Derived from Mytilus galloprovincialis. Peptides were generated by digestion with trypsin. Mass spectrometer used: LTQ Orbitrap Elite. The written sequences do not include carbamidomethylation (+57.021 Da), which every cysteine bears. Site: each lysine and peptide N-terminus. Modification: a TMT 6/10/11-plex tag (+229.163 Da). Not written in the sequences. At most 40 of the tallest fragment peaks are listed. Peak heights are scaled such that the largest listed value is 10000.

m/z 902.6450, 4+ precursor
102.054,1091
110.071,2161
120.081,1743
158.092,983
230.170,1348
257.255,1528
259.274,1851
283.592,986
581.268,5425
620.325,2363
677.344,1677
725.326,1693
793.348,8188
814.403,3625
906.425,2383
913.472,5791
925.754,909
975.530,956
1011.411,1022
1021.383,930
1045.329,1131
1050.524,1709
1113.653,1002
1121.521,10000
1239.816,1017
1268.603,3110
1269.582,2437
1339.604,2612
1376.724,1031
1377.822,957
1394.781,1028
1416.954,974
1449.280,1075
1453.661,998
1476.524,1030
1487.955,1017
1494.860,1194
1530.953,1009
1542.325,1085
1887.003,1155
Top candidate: GFAN[Deamidated]GHVHWDDEDSNNENAFGGTLPDGEYGR (85%); else something unlisted (15%)
Mods: deamidation on N4
Theoretical neutral mass: 3606.5511 Da
Mass error: -0.1 ppm
Matched intensity: 66%
Protein: Apextrin C-terminal domain-containing protein (MGAL_10B026679, A0A8B6EPD9)
Residues: 111-141
Observed mass: 3606.551 Da
Labelled peaks:
581.268 y5
793.348 y7
906.425 y8
1121.521 y11
1268.603 y12
1453.661 y14
620.325 b4
677.344 b5
814.403 b6
913.472 b7
1050.524 b8
158.092 y1-NH3
725.326 b11-NH3(2+)
102.054 imm E
110.071 imm H
120.081 imm F
230.170 whole tag